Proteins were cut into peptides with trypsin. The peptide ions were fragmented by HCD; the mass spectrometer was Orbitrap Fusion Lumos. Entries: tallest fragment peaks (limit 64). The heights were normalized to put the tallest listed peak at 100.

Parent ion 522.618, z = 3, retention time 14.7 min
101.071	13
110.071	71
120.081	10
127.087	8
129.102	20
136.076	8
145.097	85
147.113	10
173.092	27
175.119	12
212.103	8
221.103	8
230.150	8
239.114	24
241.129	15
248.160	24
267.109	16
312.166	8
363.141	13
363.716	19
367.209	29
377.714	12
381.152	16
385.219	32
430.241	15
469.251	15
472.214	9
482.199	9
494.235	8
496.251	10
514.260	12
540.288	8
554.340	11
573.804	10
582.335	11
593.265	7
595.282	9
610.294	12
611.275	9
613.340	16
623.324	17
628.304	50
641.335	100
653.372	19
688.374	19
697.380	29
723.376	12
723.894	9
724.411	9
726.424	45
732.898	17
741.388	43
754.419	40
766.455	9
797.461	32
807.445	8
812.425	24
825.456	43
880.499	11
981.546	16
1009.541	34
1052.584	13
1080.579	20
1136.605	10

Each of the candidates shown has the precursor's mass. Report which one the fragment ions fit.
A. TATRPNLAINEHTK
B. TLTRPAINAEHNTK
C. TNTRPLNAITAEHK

Answer: A
b and y ion matches: 17 for A, 4 for B and 4 for C.

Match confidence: 99%
Peak assignments: 147.113 y1; 248.160 y2; 385.219 y3; 514.260 y4; 628.304 y5; 741.388 y6; 812.425 y7; 1136.605 y10; 697.380 y12^2; 732.898 y13^2; 173.092 b2; 430.241 b4; 641.335 b6; 754.419 b7; 377.714 b7^2; 825.456 b8; 1052.584 b10; 129.102 y1-H2O; 230.150 y2-H2O; 367.209 y3-H2O; 496.251 y4-H2O; 610.294 y5-H2O; 611.275 y5-NH3; 723.376 y6-H2O; 688.374 y12-H2O^2; 723.894 y13-H2O^2; 623.324 b6-H2O; 312.166 b6-H2O^2; 807.445 b8-H2O; 145.097 a2; 613.340 a6; 726.424 a7; 797.461 a8; 212.103 internal-PN; 221.103 internal-HT-H2O; 239.114 internal-HT; 267.109 internal-EH; 363.141 internal-NEH-H2O; 381.152 internal-NEH; 469.251 internal-TRPN; 482.199 internal-NEHT; 494.235 internal-INEH; 110.071 imm. H